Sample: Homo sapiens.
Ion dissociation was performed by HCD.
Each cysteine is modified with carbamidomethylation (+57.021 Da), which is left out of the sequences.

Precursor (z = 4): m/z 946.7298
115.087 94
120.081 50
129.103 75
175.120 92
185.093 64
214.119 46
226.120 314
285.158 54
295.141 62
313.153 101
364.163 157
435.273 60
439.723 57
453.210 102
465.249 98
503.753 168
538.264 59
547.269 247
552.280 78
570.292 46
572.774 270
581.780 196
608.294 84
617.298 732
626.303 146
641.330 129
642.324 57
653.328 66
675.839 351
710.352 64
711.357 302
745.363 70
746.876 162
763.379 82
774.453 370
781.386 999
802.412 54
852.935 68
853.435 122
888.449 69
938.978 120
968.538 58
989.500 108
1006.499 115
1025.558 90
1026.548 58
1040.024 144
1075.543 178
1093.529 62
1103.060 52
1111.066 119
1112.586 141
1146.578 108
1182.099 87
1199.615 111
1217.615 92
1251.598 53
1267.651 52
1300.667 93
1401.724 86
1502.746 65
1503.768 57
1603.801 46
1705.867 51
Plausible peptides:
1) PPQAASTGAPQSSAVAAAAATTTATTTTTSSGGHPLEFLR - 98%
Molecular formula: C160H259N47O59; Mass error: +5.0 ppm; Matched intensity: 56%; Bond coverage: 28 of 39; Neutral mass: 3782.890 Da
Assigned peaks:
115.087 94 unknown
120.081 50 imm(F)
129.103 75 unknown
175.120 92 y1
185.093 64 unknown
214.119 46 int(AAA)
226.120 314 int(PQ)
285.158 54 int(AAAA)
295.141 62 int(PQS-H2O)
313.153 101 int(PQS)
364.163 157 unknown
435.273 60 y3
439.723 57 unknown
453.210 102 unknown
465.249 98 b5
503.753 168 unknown
538.264 59 unknown
547.269 247 unknown
552.280 78 b6
570.292 46 int(PQSSAV)
572.774 270 unknown
581.780 196 unknown
608.294 84 unknown
617.298 732 unknown
626.303 146 unknown
641.330 129 unknown
642.324 57 y12-NH3++
653.328 66 b7
675.839 351 unknown
710.352 64 b8
711.357 302 unknown
745.363 70 unknown
746.876 162 unknown
763.379 82 b9-H2O
774.453 370 y6
781.386 999 b9
802.412 54 y15++
852.935 68 y16++
853.435 122 y16++ 13C
888.449 69 y17++
938.978 120 y18++
968.538 58 y8
989.500 108 y19++
1006.499 115 b11
1025.558 90 y9
1026.548 58 unknown
1040.024 144 y20++
1075.543 178 y21++
1093.529 62 b12
1103.060 52 unknown
1111.066 119 y22++
1112.586 141 y10
1146.578 108 y23++
1182.099 87 y24++
1199.615 111 y11
1217.615 92 y25++
1251.598 53 b14
1267.651 52 unknown
1300.667 93 y12
1401.724 86 y13
1502.746 65 unknown
1503.768 57 unknown
1603.801 46 y15
1705.867 51 b20